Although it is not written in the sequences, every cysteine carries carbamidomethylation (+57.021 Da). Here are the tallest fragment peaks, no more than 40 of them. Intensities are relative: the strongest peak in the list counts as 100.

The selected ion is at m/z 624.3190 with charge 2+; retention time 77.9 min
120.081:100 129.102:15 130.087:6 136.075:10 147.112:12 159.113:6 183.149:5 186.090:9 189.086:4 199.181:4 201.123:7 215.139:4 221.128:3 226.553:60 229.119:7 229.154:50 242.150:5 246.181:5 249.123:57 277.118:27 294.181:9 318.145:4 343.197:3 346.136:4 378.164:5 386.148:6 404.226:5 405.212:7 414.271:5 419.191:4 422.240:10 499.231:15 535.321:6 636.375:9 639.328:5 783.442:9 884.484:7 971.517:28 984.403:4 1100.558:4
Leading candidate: FESTFTLQFK (99%)
Mods: none; Elemental formula: C60H86N12O17; Calculated monoisotopic mass: 1246.6234 Da; Precursor error: +0.0 ppm; Bonds covered: 9 of 9; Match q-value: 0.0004; Protein's organism: Fervidobacterium changbaicum; Order not shown by the fragments: none
Peak labels: 147.112 is y_1, 294.181 is y_2, 422.240 is y_3, 535.321 is y_4, 636.375 is y_5, 783.442 is y_6, 884.484 is y_7, 971.517 is y_8, 1100.558 is y_9, 277.118 is b_2, 129.102 is y_1-H2O, 130.087 is y_1-NH3, 404.226 is y_3-H2O, 405.212 is y_3-NH3, 346.136 is b_3-H2O, 249.123 is a_2, 189.086 is int. ST, 215.139 is int. TL, 242.150 is int. LQ, 343.197 is int. TLQ, 120.081 is imm. F

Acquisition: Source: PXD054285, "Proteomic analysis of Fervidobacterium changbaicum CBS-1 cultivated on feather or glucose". Source organism: Fervidobacterium changbaicum. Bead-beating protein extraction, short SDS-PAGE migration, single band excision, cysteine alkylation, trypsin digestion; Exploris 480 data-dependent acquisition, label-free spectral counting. The sample: strain: CBS-1; genome: CP026721. Peptides were generated by digestion with trypsin. Acquisition was done on Orbitrap Exploris 480.